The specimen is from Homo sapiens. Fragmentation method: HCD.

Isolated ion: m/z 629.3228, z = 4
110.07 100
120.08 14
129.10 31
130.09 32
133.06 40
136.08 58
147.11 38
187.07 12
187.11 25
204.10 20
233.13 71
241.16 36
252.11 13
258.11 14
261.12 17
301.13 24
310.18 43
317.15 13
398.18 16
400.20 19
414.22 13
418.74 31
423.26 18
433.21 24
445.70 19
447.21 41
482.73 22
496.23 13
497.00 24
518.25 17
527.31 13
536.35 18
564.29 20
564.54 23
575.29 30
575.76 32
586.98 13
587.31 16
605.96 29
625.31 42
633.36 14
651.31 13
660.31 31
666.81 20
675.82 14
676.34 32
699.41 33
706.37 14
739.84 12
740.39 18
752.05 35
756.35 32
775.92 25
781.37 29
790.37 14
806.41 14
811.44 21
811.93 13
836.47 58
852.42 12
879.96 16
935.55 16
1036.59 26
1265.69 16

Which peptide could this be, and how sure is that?
PYHNLMHAADVTQTVHYLLYK
ID confidence: very high, 99%

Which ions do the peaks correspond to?
imm(H) at 110.07 | a2 at 233.13 | y6 at 836.47 | imm(Y) at 136.08 | y2 at 310.18 | b5 at 625.31 | b7^2 at 447.21 | y1 at 147.11 | y19^3 at 752.05 | y5 at 699.41 | b10^2 at 575.76 | b6 at 756.35 | y1-17 at 130.09 | b17^3 at 660.31 | y6^2 at 418.74 | y1-18 at 129.10 | b16^3 at 605.96 | b14-18^2 at 781.37 | y8 at 1036.59 | y13^2 at 775.92 | internal YH at 301.13 | y19^4 M+1 at 564.54 | b8^2 at 482.73 | y14^2 at 811.44 | b12-18^2 at 666.81 | y19^4 at 564.29 | internal VHY at 400.20 | y4 at 536.35 | y3 at 423.26 | y12^2 at 740.39 | b2 at 261.12 | b9^2 at 518.25 | y15^3 M+1 at 587.31 | y15^2 at 879.96 | b3 at 398.18 | y10 at 1265.69 | y18^3 at 706.37 | b12^2 at 675.82 | b14^2 at 790.37 | internal AAD at 258.11 | y20^3 at 806.41 | internal HNLM at 496.23 | y15^3 at 586.98 | internal HYL at 414.22 | internal HN at 252.11 | b13^2 at 739.84 | internal AD at 187.07